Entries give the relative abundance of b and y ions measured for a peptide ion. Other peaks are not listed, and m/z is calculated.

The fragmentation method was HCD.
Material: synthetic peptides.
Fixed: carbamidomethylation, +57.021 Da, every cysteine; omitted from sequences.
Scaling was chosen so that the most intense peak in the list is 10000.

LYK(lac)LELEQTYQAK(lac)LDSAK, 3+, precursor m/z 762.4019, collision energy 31
147.113:10000 "y1"
218.150:3777 "y2"
277.155:1490 "b2"
305.182:3357 "y3"
360.202:2095 "b5^2+"
367.208:792 "y6^2+"
420.209:6396 "y4"
477.271:8911 "b3"
533.293:6753 "y5"
548.288:1543 "y9^2+"
590.355:2644 "b4"
595.819:945 "b9^2+"
598.812:835 "y10^2+"
677.350:200 "b10^2+"
719.397:7783 "b5"
733.409:4500 "y6"
804.446:7212 "y7"
832.482:2014 "b6"
932.505:9043 "y8"
933.498:2856 "b14^2+"
961.524:2944 "b7"
1034.528:707 "b16^2+"
1086.557:249 "y17^2+"
1089.583:187 "b8"
1095.568:4202 "y9"
1196.616:3853 "y10"
1324.674:242 "y11"
1453.717:617 "y12"

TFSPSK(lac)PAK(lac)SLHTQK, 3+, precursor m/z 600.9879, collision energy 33
147.113:3450 "y1"
249.123:4998 "b2"
275.171:522 "y2"
336.155:1038 "b3"
376.219:1187 "y3"
513.278:1315 "y4"
541.304:3162 "y9^2+"
626.362:456 "y5"
641.362:1836 "y10^2+"
713.394:2561 "y6"
733.404:1787 "y12^2+"
776.920:1453 "y13^2+"
913.510:1527 "y7"
984.547:1090 "y8"
1081.600:10000 "y9"
1281.716:473 "y10"
1368.748:640 "y11"

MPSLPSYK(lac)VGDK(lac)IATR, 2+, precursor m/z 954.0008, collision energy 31
175.119:980 "y1"
229.101:2778 "b2"
276.167:639 "y2"
316.133:5039 "b3"
347.204:1483 "y3"
429.217:2010 "b4"
460.288:492 "y4"
466.264:9 "y8^2+"
526.269:106 "b5"
566.322:118 "y9^2+"
613.301:224 "b6"
647.854:209 "y10^2+"
660.404:2585 "y5"
691.370:121 "y11^2+"
739.896:3101 "y12^2+"
775.431:525 "y6"
796.438:629 "y13^2+"
816.421:22 "b14^2+"
832.452:4250 "y7"
839.954:25 "y14^2+"
888.481:435 "y15^2+"
931.521:2722 "y8"
976.481:212 "b8"
1075.549:60 "b9"
1131.637:1921 "y9"
1247.598:116 "b11"
1294.700:976 "y10"
1381.732:1301 "y11"
1447.714:58 "b12"
1478.785:10000 "y12"
1560.798:34 "b13"
1591.869:185 "y13"
1678.901:664 "y14"
1775.954:67 "y15"

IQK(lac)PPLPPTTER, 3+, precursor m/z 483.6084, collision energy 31
175.119:2993 "y1"
221.637:189 "b3^2+"
242.150:1215 "b2"
253.632:156 "y4^2+"
270.163:2769 "b4^2+"
302.158:1412 "y5^2+"
304.162:427 "y2"
318.689:1207 "b5^2+"
350.685:10000 "y6^2+"
375.231:296 "b6^2+"
405.209:204 "y3"
423.758:171 "b7^2+"
442.266:3877 "b3"
472.284:286 "b8^2+"
504.280:275 "y9^2+"
506.257:1300 "y4"
539.319:3247 "b4"
603.310:8633 "y5"
636.372:1118 "b5"
700.362:10000 "y6"
749.456:3079 "b6"
910.499:351 "y8"
1007.552:40 "y9"

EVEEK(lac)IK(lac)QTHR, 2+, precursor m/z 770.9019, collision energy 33
175.119:4180 "y1"
229.118:2123 "b2"
312.178:2083 "y2"
358.161:880 "b3"
371.204:215 "y5^2+"
413.226:3386 "y3"
427.746:300 "y6^2+"
487.203:493 "b4"
527.804:1216 "y7^2+"
541.284:4734 "y4"
592.325:605 "y8^2+"
656.846:953 "y9^2+"
687.320:984 "b5"
706.381:492 "y10^2+"
741.400:10000 "y5"
800.404:315 "b6"
854.484:7891 "y6"
1054.600:3782 "y7"
1183.643:3572 "y8"
1312.686:3135 "y9"